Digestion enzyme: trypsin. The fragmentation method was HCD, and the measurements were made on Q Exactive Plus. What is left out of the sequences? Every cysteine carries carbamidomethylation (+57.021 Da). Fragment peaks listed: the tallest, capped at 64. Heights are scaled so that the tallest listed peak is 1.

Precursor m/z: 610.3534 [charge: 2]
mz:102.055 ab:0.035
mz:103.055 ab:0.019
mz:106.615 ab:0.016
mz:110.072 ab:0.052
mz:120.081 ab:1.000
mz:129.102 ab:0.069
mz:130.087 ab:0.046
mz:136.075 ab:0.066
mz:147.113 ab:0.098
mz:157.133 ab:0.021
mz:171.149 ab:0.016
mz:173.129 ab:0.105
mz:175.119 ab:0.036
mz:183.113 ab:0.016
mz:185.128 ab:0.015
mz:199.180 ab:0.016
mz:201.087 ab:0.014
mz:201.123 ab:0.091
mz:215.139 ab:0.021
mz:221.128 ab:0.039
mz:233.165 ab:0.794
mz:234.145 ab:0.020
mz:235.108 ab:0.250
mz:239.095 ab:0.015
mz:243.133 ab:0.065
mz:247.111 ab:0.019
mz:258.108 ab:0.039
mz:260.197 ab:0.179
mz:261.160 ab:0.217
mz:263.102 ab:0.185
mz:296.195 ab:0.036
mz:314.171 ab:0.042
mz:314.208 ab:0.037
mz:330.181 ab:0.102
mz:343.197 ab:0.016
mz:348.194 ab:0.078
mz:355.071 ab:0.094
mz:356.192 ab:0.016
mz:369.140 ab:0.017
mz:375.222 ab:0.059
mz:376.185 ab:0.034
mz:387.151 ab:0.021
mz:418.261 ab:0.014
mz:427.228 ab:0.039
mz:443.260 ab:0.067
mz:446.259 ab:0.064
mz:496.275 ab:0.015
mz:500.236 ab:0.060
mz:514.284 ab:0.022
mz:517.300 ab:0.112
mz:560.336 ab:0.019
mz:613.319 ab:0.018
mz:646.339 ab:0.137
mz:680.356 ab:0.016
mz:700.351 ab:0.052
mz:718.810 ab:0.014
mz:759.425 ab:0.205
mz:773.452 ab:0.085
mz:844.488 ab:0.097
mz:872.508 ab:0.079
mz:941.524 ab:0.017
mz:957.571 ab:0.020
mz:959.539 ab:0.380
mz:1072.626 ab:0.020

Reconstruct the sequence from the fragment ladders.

The 2+ precursor ion, m/z 610.3534, has neutral mass 1218.692 Da.

y series, reading in from the C-terminus, initial value water plus a proton (19.018):
y1 147.113: +128.095 = K
y2 260.197: +113.084 = L/I
y3 375.222: +115.025 = D
y4 446.259: +71.037 = A
y5 517.300: +71.041 = A
y6 646.339: +129.039 = E
y7 759.425: +113.086 = L/I
y8 872.508: +113.083 = L/I
y9 959.539: +87.031 = S
y10 1072.626: +113.087 = L/I
Intact peptide (MH+) less the final y ion: 147.07 = F

b ladder, starting at 1.007 for a proton, read from the N-terminus:
b2 261.160: +260.153 = maybe F + L/I; order not shown
b3 348.194: +87.034 = S

It matches FLSLLEAADLK, which is 1218.686 Da by calculation. These steps cannot tell L from I.

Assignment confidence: firm
Annotated peaks: immonium E 102.055 | immonium F 120.081 | y1-H2O 129.102 | y1-NH3 130.087 | y1 147.113 | int. LS-CO 173.129 | int. LS-H2O 183.113 | int. EA 201.087 | int. LS 201.123 | int. LE-CO 215.139 | a2 233.165 | int. LE 243.133 | int. AAD 258.108 | y2 260.197 | b2 261.160 | int. LSL-H2O 296.195 | int. LEA 314.171 | int. LSL 314.208 | b3-H2O 330.181 | b3 348.194 | y3 375.222 | int. EAAD 387.151 | b4-H2O 443.260 | y4 446.259 | y5 517.300 | y6 646.339 | y7 759.425 | y8 872.508 | y9-H2O 941.524 | y9 959.539 | y10 1072.626